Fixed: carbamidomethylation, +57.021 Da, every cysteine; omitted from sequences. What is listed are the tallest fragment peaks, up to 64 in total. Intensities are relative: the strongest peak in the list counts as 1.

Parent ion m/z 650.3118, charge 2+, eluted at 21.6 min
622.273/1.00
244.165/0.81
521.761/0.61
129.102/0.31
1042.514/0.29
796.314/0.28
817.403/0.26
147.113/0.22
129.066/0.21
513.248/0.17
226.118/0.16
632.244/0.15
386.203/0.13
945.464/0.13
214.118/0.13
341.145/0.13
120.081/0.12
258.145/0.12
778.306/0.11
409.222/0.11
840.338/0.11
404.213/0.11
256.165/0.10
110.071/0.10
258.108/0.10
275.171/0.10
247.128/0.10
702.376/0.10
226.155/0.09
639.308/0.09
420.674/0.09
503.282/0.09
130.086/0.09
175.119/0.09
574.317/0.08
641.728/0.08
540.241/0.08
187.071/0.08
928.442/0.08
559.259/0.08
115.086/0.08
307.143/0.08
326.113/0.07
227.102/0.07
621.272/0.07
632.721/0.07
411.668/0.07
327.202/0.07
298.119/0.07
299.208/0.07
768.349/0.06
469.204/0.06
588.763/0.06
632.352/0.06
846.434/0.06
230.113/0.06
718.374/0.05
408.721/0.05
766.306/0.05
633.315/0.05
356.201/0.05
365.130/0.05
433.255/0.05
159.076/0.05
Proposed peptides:
1) AGEPQDQAVEQK	99%
Explained intensity: 41% | From protein: Microtubule associated protein 1A (MAP1A, A0A3Q1M9Z4) | Taxon: Bos taurus | Measured neutral mass: 1298.609 Da
Interpreted peaks:
129.066,b(2)
129.102,y(1)-H2O
130.086,y(1)-NH3
147.113,y(1)
230.113,a(3)
258.108,b(3)
258.145,y(2)-NH3
275.171,y(2)
341.145,internal PQD
386.203,y(3)-H2O
404.213,y(3)
469.204,internal PQDQ
503.282,y(4)
513.248,y(9)-NH3^2+
521.761,y(9)^2+
540.241,internal PQDQA
574.317,y(5)
639.308,internal PQDQAV
702.376,y(6)
817.403,y(7)
928.442,y(8)-NH3
945.464,y(8)
1042.514,y(9)

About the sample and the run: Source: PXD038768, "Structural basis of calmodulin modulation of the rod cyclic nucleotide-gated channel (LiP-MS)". Sampled organism(s): Bos taurus. Experimental condition: material: rod outer segment membranes. Proteins were proteolysed with trypsin. Fragment spectra were generated by HCD and measured on Orbitrap Exploris 480.